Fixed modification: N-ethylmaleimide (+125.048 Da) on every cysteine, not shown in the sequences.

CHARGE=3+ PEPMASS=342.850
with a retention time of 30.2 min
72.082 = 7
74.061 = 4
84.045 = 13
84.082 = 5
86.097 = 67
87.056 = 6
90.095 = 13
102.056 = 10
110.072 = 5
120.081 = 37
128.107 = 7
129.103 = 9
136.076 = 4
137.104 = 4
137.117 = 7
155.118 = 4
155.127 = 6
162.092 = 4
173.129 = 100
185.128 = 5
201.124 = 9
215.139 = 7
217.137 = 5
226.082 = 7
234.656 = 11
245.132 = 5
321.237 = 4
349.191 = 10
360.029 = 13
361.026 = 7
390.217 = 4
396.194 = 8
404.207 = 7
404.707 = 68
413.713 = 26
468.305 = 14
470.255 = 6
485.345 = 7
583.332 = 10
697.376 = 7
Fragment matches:
- imm(E-H2O), 84.045
- imm(L/I), 86.097
- imm(N), 87.056
- imm(E), 102.056
- imm(F), 120.081
- y1-H2O, 137.117
- y1, 155.127
- a2, 173.129
- b2, 201.124
- y3++, 234.656
- y2, 321.237
- y5++, 349.191
- y6-H2O++, 404.707
- y6++, 413.713
- y3, 468.305
- y7++, 470.255
- y4, 583.332
- y5, 697.376
Proposed sequence: SIENDFR(+10.01)K(+8.01) (99%)
Mods: a heavy SILAC label on R7 and a heavy SILAC label on K8 | Calculated mass: 1025.5261 Da | Share of listed intensity explained: 74% | Backbone bonds with an ion: 7 of 7 | Precursor neutral mass: 1025.528 Da | Order taken from the database: none

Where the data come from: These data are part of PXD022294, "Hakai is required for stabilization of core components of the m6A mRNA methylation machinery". Biological source: Drosophila melanogaster. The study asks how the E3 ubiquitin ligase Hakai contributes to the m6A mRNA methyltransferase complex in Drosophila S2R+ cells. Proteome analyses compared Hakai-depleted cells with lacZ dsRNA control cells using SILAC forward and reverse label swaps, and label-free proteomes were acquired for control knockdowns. Sample details: strain: S2R+; material: cells; silac mix: Hakai knockdown (heavy) vs lacZ control knockdown (light), forward. The digest was prepared with trypsin. The peptide ions were fragmented by HCD; the mass spectrometer was Q Exactive Plus.